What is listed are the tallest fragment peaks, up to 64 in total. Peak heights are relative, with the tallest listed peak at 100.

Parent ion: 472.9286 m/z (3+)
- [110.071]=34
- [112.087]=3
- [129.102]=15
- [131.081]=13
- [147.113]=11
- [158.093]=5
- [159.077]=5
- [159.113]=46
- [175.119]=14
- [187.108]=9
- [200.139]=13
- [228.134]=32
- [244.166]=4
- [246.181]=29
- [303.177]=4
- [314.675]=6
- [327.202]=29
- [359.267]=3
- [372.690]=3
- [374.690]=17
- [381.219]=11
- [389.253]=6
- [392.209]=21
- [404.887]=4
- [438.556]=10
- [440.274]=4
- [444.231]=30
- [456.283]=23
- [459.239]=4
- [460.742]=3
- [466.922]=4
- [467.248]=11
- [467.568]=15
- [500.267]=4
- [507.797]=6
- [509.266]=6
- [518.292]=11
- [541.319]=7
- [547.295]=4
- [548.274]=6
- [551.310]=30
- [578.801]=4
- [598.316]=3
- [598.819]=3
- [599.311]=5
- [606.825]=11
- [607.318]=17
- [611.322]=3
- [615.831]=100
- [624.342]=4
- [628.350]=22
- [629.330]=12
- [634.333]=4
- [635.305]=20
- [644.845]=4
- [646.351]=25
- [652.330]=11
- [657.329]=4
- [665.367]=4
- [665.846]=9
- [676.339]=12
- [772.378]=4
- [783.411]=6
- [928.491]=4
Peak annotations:
147.113,y1 +K
440.274,y3 +HR
541.319,y4 +T
628.350,y5 +S
314.675,y5++
644.845,y10++
547.295,b4
676.339,b5 +E
129.102,y1-H2O
611.322,y5-NH3
466.922,parent-H2O+++
467.248,parent-NH3+++
110.071,immonium H
112.087,immonium R-NH3
Proposed sequence: KRFDEISTHRK
ID confidence: 90%
Runners-up: n/a
Modifications: none | Explained intensity: 17% | Backbone bonds with an ion: 7 of 10 | Source protein: Rad50/SbcC-type AAA domain-containing protein (Amuc_0328, B2UMW2) | Position in protein: 395-405 | Residues the ladder does not order: R2-D4, H9-R10

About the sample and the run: The sample was obtained from Akkermansia muciniphila ATCC BAA-835. Sample details: strain: MucT (ATCC BAA-835); material: cells; medium: basal medium; treatment: vehicle control; time: 21 h. The protease here was trypsin. For these measurements the instrument was Orbitrap Exploris 480 and fragmentation was done by HCD.